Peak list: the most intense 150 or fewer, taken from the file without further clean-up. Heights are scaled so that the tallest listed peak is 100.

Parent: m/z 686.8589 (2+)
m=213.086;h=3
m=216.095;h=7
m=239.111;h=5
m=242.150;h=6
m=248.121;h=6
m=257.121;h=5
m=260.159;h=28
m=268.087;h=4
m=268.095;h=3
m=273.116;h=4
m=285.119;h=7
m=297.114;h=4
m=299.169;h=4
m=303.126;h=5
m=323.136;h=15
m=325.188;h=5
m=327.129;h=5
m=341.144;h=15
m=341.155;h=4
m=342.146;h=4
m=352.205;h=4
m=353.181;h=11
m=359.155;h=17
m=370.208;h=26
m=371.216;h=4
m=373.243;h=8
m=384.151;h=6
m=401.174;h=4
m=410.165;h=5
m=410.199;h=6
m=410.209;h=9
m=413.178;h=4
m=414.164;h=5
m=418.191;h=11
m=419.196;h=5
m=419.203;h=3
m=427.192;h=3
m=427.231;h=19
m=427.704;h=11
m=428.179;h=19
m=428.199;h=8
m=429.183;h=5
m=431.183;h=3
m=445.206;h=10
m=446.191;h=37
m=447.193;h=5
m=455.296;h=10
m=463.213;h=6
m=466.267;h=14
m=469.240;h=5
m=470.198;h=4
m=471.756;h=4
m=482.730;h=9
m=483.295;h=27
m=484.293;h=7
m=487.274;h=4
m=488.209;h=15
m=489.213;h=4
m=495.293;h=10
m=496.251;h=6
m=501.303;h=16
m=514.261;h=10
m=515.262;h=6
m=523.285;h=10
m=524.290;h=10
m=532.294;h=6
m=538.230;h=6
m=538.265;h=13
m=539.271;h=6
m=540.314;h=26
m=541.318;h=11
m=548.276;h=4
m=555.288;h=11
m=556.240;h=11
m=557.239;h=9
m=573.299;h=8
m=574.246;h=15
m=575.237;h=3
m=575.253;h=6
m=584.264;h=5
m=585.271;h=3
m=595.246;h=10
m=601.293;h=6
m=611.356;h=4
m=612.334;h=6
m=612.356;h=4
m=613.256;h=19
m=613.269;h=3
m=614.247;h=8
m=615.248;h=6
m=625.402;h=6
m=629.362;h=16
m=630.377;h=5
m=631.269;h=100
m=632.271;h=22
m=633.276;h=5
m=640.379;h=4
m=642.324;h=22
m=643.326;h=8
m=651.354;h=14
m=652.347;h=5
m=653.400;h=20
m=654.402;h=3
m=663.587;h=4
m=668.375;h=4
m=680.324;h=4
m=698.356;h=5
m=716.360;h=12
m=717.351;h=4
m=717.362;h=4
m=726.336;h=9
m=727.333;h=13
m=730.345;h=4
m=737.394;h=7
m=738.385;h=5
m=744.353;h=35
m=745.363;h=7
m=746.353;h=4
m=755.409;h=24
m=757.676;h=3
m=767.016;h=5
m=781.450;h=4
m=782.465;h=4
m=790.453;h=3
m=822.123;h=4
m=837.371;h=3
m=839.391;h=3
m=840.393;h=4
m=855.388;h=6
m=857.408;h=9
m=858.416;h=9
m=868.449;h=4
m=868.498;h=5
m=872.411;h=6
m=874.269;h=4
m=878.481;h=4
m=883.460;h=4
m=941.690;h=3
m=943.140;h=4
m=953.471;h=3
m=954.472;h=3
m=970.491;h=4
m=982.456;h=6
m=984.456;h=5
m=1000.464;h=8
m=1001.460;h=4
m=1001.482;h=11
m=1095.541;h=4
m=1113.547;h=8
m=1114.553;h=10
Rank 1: [Acetyl]-TSQSQGIQQLLQ
ID confidence: very strong
PTMs: acetylation on the N-terminus
Calculated mass: 1371.6994 Da
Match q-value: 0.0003
Protein match: V-type proton ATPase subunit G 3 (Atp6v1g3, Q8BMC1)
Location: 2-13
Observed mass: 1371.703 Da
Assignments:
213.086,b2-H2O
242.150,y2-H2O
260.159,y2
299.169,int. QGI
341.144,b3-H2O
342.146,b3-H2O isotope
359.155,b3
370.208,int. IQQ
373.243,y3
401.174,int. QSQG
418.191,a4
419.196,a4 isotope
427.231,int. QGIQ
428.179,b4-H2O
429.183,b4-H2O isotope
446.191,b4
447.193,b4 isotope
483.295,y4-H2O
501.303,y4
556.240,b5-H2O
574.246,b5
575.253,b5 isotope
612.334,y5-NH3
613.256,b6-H2O
614.247,b6-NH3
615.248,b6-NH3 isotope
629.362,y5
631.269,b6
632.271,b6 isotope
633.276,b6 2nd isotope
716.360,a7
717.362,a7 isotope
726.336,b7-H2O
727.333,b7-NH3
744.353,b7
745.363,b7 isotope
855.388,b8-NH3
872.411,b8
982.456,b9-H2O
1000.464,b9
1001.460,b9 isotope
1095.541,b10-H2O
1113.547,b10
1114.553,b10 isotope

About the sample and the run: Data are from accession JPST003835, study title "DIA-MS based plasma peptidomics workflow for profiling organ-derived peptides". Organism(s): Mus musculus. Conditions of this sample: material: kidney; extract: endogenous peptide extract. These are peptides measured without any protease digest. The instrument in this experiment was timsTOF HT.